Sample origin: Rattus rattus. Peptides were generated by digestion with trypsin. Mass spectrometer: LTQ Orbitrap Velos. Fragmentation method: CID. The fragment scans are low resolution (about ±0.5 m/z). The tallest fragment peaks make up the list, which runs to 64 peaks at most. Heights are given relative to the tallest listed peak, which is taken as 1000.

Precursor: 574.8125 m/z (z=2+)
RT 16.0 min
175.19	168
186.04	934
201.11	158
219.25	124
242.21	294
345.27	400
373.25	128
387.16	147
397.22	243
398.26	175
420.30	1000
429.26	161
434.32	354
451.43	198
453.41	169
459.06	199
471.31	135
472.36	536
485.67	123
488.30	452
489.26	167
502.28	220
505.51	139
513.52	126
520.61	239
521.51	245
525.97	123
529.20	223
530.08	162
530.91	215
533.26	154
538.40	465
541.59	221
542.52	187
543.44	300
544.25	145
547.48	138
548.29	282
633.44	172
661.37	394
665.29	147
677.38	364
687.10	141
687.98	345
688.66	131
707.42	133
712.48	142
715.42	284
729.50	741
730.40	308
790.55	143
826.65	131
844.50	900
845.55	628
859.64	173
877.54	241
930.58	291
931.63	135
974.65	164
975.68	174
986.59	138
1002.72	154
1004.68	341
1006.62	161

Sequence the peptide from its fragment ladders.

For the precursor at m/z 574.8125 in charge state 2+, the neutral mass is 1147.610 Da.

y ions read from the C-terminal end; the starting point is water plus a proton (19.018):
y1 175.19: +156.17 = R
y(n) 472.36: +297.17 = tentatively C(+57.02) + H, order unknown
y(n) 729.50: +257.14 = tentatively A + W, or C(+57.02) + P, or E + Q, or R + T, order unknown
Subtract the last y ion from the whole peptide (MH+): 419.12 = D with the terminal +304.21

b series read N-terminus first; origin at a proton (1.007):
b1 420.30: +419.29 = D with the terminal +304.21
b2 548.29: +127.99 = Q
b3 677.38: +129.09 = E
b4 790.55: +113.17 = L/I
b5 877.54: +86.99 = S
b6 974.65: +97.11 = P
What remains between the final b ion and the whole peptide (MH+, less water)? 155.96 = R

The peptide assignment is (+304.21)-DQELSPR, for which the calculated mass is 1147.614 Da. Note that the steps do not separate L from I.

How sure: strong
Matched peaks: 175.19 [y1], 420.30 [b1], 472.36 [y4], 548.29 [b2], 677.38 [b3], 729.50 [y6], 730.40 [y6 iso1], 790.55 [b4], 877.54 [b5], 974.65 [b6]